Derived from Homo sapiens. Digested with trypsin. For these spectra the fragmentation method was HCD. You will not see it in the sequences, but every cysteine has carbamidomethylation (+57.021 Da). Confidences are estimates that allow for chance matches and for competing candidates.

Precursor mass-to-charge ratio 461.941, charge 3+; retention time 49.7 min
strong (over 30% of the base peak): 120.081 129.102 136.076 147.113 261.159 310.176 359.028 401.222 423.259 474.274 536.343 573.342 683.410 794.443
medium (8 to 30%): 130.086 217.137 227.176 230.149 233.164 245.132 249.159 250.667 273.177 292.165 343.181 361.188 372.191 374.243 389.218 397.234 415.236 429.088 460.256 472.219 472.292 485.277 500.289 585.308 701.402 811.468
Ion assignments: 147.11 -> y1 +K, 310.18 -> y2 +Y, 423.26 -> y3 +L, 536.34 -> y4 +L, 683.41 -> y5 +F, 811.47 -> y6 +Q, 230.15 -> b2 +TK, 361.19 -> b3 +M, 474.27 -> b4 +L, 573.34 -> b5 +V, 701.40 -> b6 +Q, 129.10 -> y1-H2O, 130.09 -> y1-NH3, 292.17 -> y2-H2O, 794.44 -> y6-NH3, 343.18 -> b3-H2O, 217.14 -> int. ML-CO, 227.18 -> int. LL, 233.16 -> int. FL-CO, 245.13 -> int. ML, 261.16 -> int. FL, 374.24 -> int. FLL, 389.22 -> int. QFL, 472.29 -> int. KMLV, 120.08 -> imm F, 136.08 -> imm Y
Best match: TKMLVQFLLYK (0.99)
Mods: none
Formula: C67H110N14O15S
Intensity explained: 78%
Backbone bonds with an ion: 9 of 10
Residues the ladder does not order: T1-K2